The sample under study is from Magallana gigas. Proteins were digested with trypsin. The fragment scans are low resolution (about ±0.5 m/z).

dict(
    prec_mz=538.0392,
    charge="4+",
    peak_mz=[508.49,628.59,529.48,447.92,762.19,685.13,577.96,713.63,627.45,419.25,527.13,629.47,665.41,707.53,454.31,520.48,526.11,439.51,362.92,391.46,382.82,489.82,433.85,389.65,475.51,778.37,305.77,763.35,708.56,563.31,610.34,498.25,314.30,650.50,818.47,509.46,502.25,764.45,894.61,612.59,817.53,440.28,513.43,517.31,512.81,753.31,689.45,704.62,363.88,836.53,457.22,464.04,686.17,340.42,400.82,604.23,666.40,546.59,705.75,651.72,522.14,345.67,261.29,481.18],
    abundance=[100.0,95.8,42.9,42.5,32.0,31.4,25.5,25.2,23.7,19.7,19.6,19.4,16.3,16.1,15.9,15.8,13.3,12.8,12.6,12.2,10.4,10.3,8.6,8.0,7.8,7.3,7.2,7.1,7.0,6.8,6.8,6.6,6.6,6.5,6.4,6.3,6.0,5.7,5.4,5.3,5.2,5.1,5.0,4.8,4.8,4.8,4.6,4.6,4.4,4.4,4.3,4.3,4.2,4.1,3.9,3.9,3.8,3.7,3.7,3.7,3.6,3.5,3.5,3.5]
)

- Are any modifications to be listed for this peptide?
  No, none to report.

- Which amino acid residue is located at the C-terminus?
  Residue: lysine (K).

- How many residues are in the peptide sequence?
  19 residues.

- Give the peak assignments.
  {"y14^3": 508.49, "y11^2": 628.59, "b8^2": 447.92, "y14^2 or b14^2": 762.19, "y12^2": 685.13, "y10^2": 577.96, "y13^2 or b13^2": 713.63, "y5 or b5": 627.45, "y11^3": 419.25, "y6-NH3 or b6-NH3": 707.53, "y9^2": 520.48, "b6^2 or y6^2": 362.92, "b7^2": 391.46, "b8": 894.61}

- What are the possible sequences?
  LRDQNPGITDLSDPNRPLK
Confidence in the match: confident, 99%

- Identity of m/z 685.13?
  m/z 685.13 corresponds to y12^2, i.e. the last 12 residues (ITDLSDPNRPLK), charge 2+.

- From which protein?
  Mitochondria-eating protein C-terminal domain-containing protein (CGI_10002332, K1PU25), residues 597 to 615; it is shared, with other genes numbering 1.

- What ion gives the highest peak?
  It is y14^3 at m/z 508.49: the last 14 residues (PGITDLSDPNRPLK), charge 3+.

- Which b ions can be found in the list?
  b7 and b8.